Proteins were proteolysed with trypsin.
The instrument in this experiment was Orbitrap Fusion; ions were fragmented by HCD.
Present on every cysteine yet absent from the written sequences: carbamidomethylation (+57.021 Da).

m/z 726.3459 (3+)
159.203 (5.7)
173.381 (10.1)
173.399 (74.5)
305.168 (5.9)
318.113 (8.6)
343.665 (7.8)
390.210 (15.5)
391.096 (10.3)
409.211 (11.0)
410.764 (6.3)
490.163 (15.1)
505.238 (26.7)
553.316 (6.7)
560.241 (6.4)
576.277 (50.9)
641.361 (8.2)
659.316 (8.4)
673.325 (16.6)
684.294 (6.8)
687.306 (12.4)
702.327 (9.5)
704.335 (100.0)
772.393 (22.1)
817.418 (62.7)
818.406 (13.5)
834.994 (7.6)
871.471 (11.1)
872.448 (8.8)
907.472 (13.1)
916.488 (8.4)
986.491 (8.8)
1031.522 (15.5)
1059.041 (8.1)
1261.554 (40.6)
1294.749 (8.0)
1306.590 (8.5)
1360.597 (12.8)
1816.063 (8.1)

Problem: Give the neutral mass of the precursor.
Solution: 2176.016 Da, calculated as (m/z − 1.00728) × 3.

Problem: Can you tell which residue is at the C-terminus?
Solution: The residue is arginine (R).

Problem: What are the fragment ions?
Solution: 318.113 [b_3] | 343.665 [y_7-H2O^2] | 390.210 [y_4] | 391.096 [int. DCD] | 409.211 [y_8^2] | 490.163 [int. VDCD] | 505.238 [y_5] | 560.241 [b_5] | 576.277 [y_6] | 673.325 [b_6] | 687.306 [y_7-NH3] | 704.335 [y_7] | 772.393 [b_7] | 817.418 [y_8] | 871.471 [b_8] | 916.488 [y_9] | 986.491 [b_9] | 1031.522 [y_10] | 1261.554 [b_11] | 1306.590 [y_12]

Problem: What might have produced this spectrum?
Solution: MGEIELVVDCDVIQADGGTR (0.99)

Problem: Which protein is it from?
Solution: Ribonuclease PH (rph, A0A0D8FXU6), residues 109 to 128.

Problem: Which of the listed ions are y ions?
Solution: y4, y5, y6, y7, y8, y9, y10 and y12.

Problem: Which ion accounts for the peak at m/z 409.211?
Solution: Peak at m/z 409.211, assigned y_8^2: the last 8 residues (IQADGGTR), charge 2+.

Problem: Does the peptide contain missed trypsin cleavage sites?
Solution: No.